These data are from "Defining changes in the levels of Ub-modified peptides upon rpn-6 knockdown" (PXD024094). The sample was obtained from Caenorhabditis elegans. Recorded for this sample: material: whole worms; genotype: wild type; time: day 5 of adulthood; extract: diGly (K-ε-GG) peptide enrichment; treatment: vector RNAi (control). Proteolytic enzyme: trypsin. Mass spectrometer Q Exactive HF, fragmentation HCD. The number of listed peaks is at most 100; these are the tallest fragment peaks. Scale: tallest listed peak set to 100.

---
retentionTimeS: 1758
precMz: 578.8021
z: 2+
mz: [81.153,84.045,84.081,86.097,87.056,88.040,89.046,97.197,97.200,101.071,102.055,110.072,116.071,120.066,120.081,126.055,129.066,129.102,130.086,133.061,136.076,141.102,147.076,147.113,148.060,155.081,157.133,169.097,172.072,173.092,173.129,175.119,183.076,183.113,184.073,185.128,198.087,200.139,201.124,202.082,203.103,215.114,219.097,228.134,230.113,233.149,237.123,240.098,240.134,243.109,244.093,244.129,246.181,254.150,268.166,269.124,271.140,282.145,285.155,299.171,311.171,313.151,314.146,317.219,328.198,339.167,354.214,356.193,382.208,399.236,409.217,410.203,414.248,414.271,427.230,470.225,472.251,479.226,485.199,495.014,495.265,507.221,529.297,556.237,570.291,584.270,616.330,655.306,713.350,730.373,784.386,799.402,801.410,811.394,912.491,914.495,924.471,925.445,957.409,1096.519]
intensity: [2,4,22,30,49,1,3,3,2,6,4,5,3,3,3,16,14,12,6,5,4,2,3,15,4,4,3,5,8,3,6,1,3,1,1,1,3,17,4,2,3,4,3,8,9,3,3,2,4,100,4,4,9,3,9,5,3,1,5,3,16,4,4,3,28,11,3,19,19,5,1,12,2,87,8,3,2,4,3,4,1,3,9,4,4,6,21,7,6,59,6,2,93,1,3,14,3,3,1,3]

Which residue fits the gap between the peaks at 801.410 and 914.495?
The gap comes to 113.085. The residue that fits is leucine or isoleucine (L/I), residue mass 113.084.

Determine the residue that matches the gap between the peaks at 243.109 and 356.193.
Taking the difference yields 113.084, in agreement with leucine or isoleucine (L/I), residue mass 113.084.

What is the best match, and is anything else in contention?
{"AGNLANSDPAVK": "confident"}

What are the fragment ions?
147.113 = y1, 246.181 = y2, 317.219 = y3, 414.271 = y4, 529.297 = y5, 616.330 = y6, 730.373 = y7, 801.410 = y8, 914.495 = y9, 129.066 = b2, 243.109 = b3, 356.193 = b4, 427.230 = b5, 129.102 = y1-18, 130.086 = y1-17, 713.350 = y7-17, 784.386 = y8-17, 339.167 = b4-17, 409.217 = b5-18, 410.203 = b5-17, 101.071 = a2, 215.114 = a3, 328.198 = a4, 399.236 = a5, 570.291 = precursor-17(2+), 141.102 = internal PA-28, 157.133 = internal LA-28, 169.097 = internal PA, 172.072 = internal GN, 184.073 = internal NS-18, 185.128 = internal LA, 200.139 = internal NL-28, 202.082 = internal NS, 228.134 = internal NL, 268.166 = internal PAV, 285.155 = internal GNL, 299.171 = internal NLA, 84.081 = imm K-17, 86.097 = imm L/I, 87.056 = imm N, 88.040 = imm D

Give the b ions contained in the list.
b2, b3, b4 and b5.

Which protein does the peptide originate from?
ATP synthase-coupling factor 6, mitochondrial (atp-4, O16517), residues 37 to 48.

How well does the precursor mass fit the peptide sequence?
Theory gives m/z 578.8015; the error is then +1.1 ppm.